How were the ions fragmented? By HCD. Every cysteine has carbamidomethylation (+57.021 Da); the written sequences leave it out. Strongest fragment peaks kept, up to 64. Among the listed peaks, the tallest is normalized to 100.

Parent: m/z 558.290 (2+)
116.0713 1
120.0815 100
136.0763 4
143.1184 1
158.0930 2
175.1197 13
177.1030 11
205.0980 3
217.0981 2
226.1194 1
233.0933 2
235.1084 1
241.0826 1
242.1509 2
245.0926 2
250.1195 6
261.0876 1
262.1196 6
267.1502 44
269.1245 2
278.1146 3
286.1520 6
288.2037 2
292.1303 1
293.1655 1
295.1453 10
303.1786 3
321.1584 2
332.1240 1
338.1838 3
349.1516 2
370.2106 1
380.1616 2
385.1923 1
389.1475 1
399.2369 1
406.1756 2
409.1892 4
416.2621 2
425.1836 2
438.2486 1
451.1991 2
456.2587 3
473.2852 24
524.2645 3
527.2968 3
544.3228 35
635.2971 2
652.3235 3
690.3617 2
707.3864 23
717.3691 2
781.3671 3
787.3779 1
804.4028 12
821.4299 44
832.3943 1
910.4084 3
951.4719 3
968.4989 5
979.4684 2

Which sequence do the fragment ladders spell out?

With m/z 558.290 and charge 2+, the precursor has a neutral mass of 1114.565 Da.

Stepping through the y ions from the C-terminus, beginning from water plus a proton (19.018):
y1 175.1197: +156.1019 = R
y2 303.1786: +128.0589 = Q
y3 416.2621: +113.0835 = L/I
y4 473.2852: +57.0231 = G
y5 544.3228: +71.0376 = A
y6 707.3864: +163.0636 = Y
y7 821.4299: +114.0435 = N
y8 968.4989: +147.0690 = F
End of the y ladder to MH+: 147.07 = F

In the b series, reading runs from the N-terminus and begins at a proton (1.007):
b2 295.1453: +294.1380 = maybe F + F
b3 409.1892: +114.0439 = N

The peptide FFNYAGLQR is the match, with a theoretical mass of 1114.556 Da. The steps do not tell L from I, so the letters chosen there are not shown by the ladders.

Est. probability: 99%
Peaks accounted for: 120.0815 (imm F); 136.0763 (imm Y); 158.0930 (y1-NH3); 175.1197 (y1); 235.1084 (internal-YA); 242.1509 (internal-LQ); 250.1195 (internal-NY-CO); 262.1196 (internal-FN); 267.1502 (a2); 278.1146 (internal-NY); 286.1520 (y2-NH3); 292.1303 (internal-YAG); 295.1453 (b2); 303.1786 (y2); 349.1516 (internal-NYA); 370.2106 (internal-AGLQ); 399.2369 (y3-NH3); 406.1756 (internal-NYAG); 409.1892 (b3); 416.2621 (y3); 425.1836 (internal-FNY); 456.2587 (y4-NH3); 473.2852 (y4); 527.2968 (y5-NH3); 544.3228 (y5); 690.3617 (y6-NH3); 707.3864 (y6); 804.4028 (y7-NH3); 821.4299 (y7); 951.4719 (y8-NH3); 968.4989 (y8)